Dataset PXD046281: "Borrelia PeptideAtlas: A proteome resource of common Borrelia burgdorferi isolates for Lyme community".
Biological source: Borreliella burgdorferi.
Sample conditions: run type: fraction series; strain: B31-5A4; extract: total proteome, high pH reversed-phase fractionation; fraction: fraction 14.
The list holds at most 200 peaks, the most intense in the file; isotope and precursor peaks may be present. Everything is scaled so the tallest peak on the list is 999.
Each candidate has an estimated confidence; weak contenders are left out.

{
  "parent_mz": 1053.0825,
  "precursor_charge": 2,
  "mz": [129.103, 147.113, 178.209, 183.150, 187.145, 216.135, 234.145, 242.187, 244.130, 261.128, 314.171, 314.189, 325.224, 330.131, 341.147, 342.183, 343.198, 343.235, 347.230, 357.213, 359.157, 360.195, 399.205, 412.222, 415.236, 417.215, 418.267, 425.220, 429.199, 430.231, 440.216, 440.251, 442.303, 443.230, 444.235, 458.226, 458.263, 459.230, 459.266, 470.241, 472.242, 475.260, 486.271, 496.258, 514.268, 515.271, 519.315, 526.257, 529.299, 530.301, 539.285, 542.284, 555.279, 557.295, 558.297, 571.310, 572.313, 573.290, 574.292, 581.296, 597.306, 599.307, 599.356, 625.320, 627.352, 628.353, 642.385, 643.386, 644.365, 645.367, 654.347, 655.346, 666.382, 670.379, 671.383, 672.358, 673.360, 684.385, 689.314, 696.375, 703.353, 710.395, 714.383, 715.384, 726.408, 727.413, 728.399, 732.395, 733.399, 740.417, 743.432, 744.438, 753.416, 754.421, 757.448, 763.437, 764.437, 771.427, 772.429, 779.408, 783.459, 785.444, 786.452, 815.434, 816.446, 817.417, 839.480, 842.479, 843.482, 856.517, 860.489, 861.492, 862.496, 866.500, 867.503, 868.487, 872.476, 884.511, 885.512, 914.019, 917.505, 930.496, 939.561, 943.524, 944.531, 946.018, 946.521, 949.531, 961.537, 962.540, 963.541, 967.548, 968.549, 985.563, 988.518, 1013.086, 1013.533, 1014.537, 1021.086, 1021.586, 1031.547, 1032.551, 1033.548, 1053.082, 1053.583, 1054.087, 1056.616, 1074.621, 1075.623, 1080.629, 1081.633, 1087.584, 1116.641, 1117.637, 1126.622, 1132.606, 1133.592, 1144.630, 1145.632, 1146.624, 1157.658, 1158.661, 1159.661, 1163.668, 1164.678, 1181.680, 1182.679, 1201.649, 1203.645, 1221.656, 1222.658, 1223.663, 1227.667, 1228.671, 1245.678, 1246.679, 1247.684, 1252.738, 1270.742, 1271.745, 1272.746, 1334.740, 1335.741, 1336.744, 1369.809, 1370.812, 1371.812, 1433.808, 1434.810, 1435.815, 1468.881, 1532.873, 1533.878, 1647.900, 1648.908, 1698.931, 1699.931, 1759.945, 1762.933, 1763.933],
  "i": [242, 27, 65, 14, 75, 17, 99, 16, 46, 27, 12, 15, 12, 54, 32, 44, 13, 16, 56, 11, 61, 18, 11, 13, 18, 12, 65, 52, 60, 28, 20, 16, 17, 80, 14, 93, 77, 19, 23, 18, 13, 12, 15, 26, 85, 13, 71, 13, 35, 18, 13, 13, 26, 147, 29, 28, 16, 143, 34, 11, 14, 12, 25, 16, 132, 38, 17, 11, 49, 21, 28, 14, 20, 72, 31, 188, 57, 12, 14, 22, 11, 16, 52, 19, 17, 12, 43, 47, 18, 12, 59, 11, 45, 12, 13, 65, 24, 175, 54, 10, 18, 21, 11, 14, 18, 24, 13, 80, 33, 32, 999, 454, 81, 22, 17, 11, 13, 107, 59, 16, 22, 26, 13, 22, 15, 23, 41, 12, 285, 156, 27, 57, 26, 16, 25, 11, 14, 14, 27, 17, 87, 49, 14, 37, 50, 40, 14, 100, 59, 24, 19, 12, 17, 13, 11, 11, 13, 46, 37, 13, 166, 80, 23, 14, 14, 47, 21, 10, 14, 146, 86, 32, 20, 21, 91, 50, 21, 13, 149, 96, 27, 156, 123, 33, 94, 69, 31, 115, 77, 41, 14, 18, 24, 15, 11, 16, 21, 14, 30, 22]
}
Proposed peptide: TLKDDVVIM[+15.9949]ITPPFTALSK
Certainty: 0.99
Next best: -
Calculated mass: 2104.1490 Da
Mass error: +0.7 ppm
Matched intensity: 84%
Fragment assignments: 129.103 y1-H2O, 147.113 y1, 187.145 a2, 216.135 y2-H2O, 234.145 y2, 242.187 internal LK, 244.130 internal KD, 261.128 internal IM[+15.9949], 314.171 internal DVV, 325.224 b3-H2O, 330.131 internal DDV, 342.183 internal PPF, 343.235 b3, 347.230 y3, 357.213 internal LKD, 359.157 internal KDD, 360.195 internal VIM[+15.9949], 417.215 internal PFTA, 418.267 y4, 429.199 internal DDVV, 440.251 b4-H2O, 443.230 internal TPPF, 444.235 internal TPPF isotope, 458.226 internal KDDV, 458.263 b4, 459.230 internal M[+15.9949]ITP, 459.266 internal VVIM[+15.9949], 472.242 internal LKDD, 475.260 internal IM[+15.9949]IT, 514.268 internal PPFTA, 515.271 internal PPFTA isotope, 519.315 y5, 529.299 y10-NH3++, 530.301 internal PFTAL, 555.279 b5-H2O, 573.290 b5, 574.292 b5 isotope, 627.352 internal PPFTAL, 628.353 internal PPFTAL isotope, 644.365 a6, 645.367 a6 isotope, 654.347 b6-H2O, 655.346 b6-H2O isotope, 666.382 y6, 672.358 b6, 673.360 b6 isotope, 743.432 a7, 744.438 a7 isotope, 753.416 b7-H2O, 754.421 b7-H2O isotope, 763.437 y7, 764.437 y7 isotope, 771.427 b7, 772.429 b7 isotope, 842.479 y8-H2O, 843.482 y8-H2O isotope, 856.517 a8, 860.489 y8, 861.492 y8 isotope, 862.496 y8 2nd isotope, 866.500 b8-H2O, 867.503 b8-H2O isotope, 884.511 b8, 885.512 b8 isotope, 914.019 y17-CH4SO++, 943.524 y9-H2O, 944.531 y9-H2O isotope, 946.018 y17++, 946.521 y17++ isotope, 961.537 y9, 962.540 y9 isotope, 963.541 y9 2nd isotope, 967.548 b9-CH4SO, 968.549 b9-CH4SO isotope, 1013.533 b9-H2O, 1014.537 b9-H2O isotope, 1021.086 parent-CH4SO++, 1021.586 parent-CH4SO++ isotope, 1031.547 b9, 1032.551 b9 isotope, 1033.548 b9 2nd isotope, 1053.082 parent++, 1053.583 parent++ isotope, 1054.087 parent++ 2nd isotope, 1056.616 y10-H2O, 1074.621 y10, 1075.623 y10 isotope, 1080.629 b10-CH4SO, 1081.633 b10-CH4SO isotope, 1116.641 a10, 1117.637 a10 isotope, 1126.622 b10-H2O, 1144.630 b10, 1145.632 b10 isotope, 1146.624 b10 2nd isotope, 1157.658 y11-CH4SO, 1158.661 y11-CH4SO isotope, 1159.661 y11-CH4SO 2nd isotope, 1181.680 b11-CH4SO, 1182.679 b11-CH4SO isotope, 1203.645 y11-H2O, 1221.656 y11, 1222.658 y11 isotope, 1223.663 y11 2nd isotope, 1227.667 b11-H2O, 1228.671 b11-H2O isotope, 1245.678 b11, 1246.679 b11 isotope, 1247.684 b11 2nd isotope, 1270.742 y12-CH4SO, 1271.745 y12-CH4SO isotope, 1272.746 y12-CH4SO 2nd isotope, 1334.740 y12, 1335.741 y12 isotope, 1336.744 y12 2nd isotope, 1369.809 y13-CH4SO, 1370.812 y13-CH4SO isotope, 1371.812 y13-CH4SO 2nd isotope, 1433.808 y13, 1434.810 y13 isotope, 1435.815 y13 2nd isotope, 1468.881 y14-CH4SO, 1532.873 y14, 1533.878 y14 isotope, 1647.900 y15, 1648.908 y15 isotope, 1698.931 y16-CH4SO, 1699.931 y16-CH4SO isotope, 1762.933 y16, 1763.933 y16 isotope